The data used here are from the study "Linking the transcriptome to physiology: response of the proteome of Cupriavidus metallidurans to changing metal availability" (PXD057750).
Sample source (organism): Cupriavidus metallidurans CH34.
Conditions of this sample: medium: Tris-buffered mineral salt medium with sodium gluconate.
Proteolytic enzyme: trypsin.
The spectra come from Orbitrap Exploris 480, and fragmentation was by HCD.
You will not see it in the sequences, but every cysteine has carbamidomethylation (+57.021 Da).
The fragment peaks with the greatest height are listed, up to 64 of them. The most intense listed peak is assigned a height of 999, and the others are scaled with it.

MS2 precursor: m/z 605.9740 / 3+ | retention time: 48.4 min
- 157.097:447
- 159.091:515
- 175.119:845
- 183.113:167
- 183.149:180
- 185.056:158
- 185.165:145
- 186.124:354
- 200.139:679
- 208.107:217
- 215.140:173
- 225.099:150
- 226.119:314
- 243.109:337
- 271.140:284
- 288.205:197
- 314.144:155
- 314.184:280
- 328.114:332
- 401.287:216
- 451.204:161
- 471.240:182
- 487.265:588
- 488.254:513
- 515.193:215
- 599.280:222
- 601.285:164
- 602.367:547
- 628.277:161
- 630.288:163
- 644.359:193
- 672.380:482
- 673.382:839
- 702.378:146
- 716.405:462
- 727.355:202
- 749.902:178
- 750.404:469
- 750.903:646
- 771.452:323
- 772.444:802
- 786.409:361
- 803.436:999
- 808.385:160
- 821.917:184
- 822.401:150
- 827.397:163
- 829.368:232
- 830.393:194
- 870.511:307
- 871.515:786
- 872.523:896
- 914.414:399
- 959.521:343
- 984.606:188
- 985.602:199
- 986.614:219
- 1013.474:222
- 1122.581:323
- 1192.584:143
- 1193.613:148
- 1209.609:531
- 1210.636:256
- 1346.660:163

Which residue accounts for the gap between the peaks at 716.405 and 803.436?
A gap of 87.031 fits serine (S), residue mass 87.032.

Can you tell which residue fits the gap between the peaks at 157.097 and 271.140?
With a residue mass of 114.043, asparagine (N) matches the gap of 114.043.

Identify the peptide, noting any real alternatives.
1. GVNQAHSYGVSNNSLLR (confidence 0.99)

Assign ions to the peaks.
y(1)+ 175.119
y(2)+ 288.205
y(3)+ 401.287
y(5)+ 602.367
y(6)+ 716.405
y(7)+ 803.436
y(9)+ 959.521
y(10)+ 1122.581
y(11)+ 1209.609
y(12)+ 1346.660
b(2)+ 157.097
b(3)+ 271.140
b(9)+ 914.414
b(10)+ 1013.474
y(7)-NH3+ 786.409
y(11)-NH3+ 1192.584
y(15)-NH3++ 821.917
internal-NQA 314.144
internal-NQAH 451.204